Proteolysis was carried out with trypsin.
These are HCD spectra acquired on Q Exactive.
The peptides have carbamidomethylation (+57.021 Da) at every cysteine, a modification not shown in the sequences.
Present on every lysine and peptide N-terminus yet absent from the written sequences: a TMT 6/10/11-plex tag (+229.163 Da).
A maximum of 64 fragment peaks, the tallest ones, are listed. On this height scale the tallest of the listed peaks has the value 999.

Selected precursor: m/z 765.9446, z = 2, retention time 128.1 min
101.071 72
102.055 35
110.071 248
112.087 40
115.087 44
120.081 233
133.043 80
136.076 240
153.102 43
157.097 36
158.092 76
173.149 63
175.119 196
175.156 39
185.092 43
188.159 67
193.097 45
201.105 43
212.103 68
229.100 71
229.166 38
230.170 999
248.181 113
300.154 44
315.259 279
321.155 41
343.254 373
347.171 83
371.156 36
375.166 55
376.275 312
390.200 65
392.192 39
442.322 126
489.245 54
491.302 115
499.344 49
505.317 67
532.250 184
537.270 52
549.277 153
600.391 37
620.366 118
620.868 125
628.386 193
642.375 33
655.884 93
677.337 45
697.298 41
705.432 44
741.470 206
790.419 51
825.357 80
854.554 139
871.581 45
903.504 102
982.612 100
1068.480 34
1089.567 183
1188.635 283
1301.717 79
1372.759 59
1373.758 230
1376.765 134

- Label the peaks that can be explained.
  {"y1": 175.119, "y5": 549.277, "y6": 677.337, "y7": 790.419, "y8": 903.504, "y10": 1089.567, "y11": 1188.635, "b1": 343.254, "b2": 442.322, "b3": 499.344, "b4": 628.386, "b5": 741.470, "b6": 854.554, "b7": 982.612, "y1-17": 158.092, "y2-17": 321.155, "y5-17": 532.250, "a1": 315.259, "a4": 600.391, "internal VG": 157.097, "internal PGG": 212.103, "internal GEL": 300.154, "internal PGGY": 375.166, "imm. Q": 101.071, "imm. E": 102.055, "imm. R-17": 112.087, "imm. Y": 136.076, "intact tag": 230.170}

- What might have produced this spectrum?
  IVGELLQPGGYR
P(correct): 0.99

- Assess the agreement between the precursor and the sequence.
  Calculated m/z 765.9457 implies an error of -1.4 ppm.

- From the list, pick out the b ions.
  b1, b2, b3, b4, b5, b6 and b7.